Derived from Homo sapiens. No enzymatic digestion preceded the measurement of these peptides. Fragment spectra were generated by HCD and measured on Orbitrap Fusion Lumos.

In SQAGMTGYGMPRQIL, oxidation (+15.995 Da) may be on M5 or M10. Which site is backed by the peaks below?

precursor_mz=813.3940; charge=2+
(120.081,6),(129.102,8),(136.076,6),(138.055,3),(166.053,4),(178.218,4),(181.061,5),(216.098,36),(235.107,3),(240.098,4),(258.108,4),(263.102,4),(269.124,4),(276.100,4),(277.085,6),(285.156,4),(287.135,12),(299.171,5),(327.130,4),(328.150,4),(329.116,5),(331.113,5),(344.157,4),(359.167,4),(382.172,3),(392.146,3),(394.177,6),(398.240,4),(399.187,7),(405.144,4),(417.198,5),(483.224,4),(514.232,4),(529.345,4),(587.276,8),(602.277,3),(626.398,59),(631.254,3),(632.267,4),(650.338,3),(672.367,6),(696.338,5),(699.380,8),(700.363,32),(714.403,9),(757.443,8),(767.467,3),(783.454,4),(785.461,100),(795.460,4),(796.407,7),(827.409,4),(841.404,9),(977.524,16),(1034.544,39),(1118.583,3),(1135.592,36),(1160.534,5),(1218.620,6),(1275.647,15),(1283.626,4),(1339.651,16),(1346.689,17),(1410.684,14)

So it is M5: SQAGM[Oxidation]TGYGMPRQIL. There is a fit between y8 at 977.524, y9 at 1034.544 and y10 at 1135.592 and M5, and none between y8 at 977.524, y9 at 1034.544 and y10 at 1135.592 and M10.

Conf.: 0.99
Peak assignments:
136.08 → Imm-Y
216.10 → b2
269.12 → b3-H2O
276.10 → internal AGM[Oxidation]
287.14 → b3
327.13 → b4-NH3
344.16 → b4
529.35 → y4
626.40 → y5
631.25 → b7-H2O
757.44 → y6
977.52 → y8
1034.54 → y9
1135.59 → y10
1275.65 → y12-CH4SO
1339.65 → y12
1346.69 → y13-CH4SO
1410.68 → y13